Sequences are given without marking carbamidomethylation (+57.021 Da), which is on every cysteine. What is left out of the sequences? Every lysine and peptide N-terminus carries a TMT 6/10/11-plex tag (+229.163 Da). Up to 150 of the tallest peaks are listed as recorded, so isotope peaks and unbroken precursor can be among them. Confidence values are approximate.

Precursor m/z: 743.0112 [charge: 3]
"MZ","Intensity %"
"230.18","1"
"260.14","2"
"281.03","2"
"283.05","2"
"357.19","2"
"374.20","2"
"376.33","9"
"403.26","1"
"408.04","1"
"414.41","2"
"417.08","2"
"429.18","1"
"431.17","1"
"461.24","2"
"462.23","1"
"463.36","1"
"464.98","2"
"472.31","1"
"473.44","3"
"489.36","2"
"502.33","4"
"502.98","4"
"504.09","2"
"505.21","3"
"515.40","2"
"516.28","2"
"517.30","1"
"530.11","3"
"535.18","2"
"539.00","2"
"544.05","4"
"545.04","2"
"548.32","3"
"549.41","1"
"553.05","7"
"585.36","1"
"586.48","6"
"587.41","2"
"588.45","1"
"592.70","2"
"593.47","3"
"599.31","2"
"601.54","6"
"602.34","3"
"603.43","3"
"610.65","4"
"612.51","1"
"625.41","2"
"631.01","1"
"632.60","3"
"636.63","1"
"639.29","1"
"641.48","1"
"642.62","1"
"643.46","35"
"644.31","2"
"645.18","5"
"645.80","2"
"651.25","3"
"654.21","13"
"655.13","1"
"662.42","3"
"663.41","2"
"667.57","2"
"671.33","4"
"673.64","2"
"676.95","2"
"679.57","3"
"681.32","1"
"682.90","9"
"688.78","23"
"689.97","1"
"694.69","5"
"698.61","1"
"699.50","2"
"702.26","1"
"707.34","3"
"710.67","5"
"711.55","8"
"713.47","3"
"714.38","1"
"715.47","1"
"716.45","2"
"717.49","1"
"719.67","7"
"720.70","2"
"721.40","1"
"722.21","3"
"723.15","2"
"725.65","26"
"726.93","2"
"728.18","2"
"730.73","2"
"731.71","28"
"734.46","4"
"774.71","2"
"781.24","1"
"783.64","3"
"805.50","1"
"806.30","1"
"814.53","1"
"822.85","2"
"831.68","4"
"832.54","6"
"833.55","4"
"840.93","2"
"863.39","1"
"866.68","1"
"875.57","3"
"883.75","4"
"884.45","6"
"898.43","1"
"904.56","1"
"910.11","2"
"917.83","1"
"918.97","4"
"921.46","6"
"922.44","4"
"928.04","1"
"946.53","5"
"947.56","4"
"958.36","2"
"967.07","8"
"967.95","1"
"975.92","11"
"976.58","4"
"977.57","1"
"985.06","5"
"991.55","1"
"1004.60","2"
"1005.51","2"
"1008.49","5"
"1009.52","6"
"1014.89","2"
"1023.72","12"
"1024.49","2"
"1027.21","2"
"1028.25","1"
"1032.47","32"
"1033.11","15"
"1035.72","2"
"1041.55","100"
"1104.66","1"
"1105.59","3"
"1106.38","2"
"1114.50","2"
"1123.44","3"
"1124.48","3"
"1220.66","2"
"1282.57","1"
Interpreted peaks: 260.14 is y2 +IQ, 461.24 is y4 +SN, 548.32 is y5 +S, 662.42 is y6 +N, 414.41 is b2 +AL, 515.40 is b3 +T, 832.54 is b6 +SET, 1105.59 is b9 +N(+0.98)GT, 654.21 is b11 2+ +DS, 711.55 is b12 2+ +N, 713.47 is b5-H2O, 731.71 is b5 or b13-NH3 2+, 975.92 is b18-H2O 2+ or b18-NH3 2+, 663.41 is y6 M+1, 714.38 is b5-H2O M+1, 833.55 is b6 M+1
Match: ALTSETN(+0.98)GTDSNGSNSSNIQ (45%); else ALTSETNGTDSN(+0.98)GSNSSNIQ (35%)
The site of the modification is ambiguous.

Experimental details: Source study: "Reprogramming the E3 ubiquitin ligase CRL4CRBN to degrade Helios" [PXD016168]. The sample is from Homo sapiens. Digest: trypsin. Mass spectrometer: Orbitrap Fusion Lumos. Fragmentation method: CID. Fragment m/z values are accurate only to about 0.5.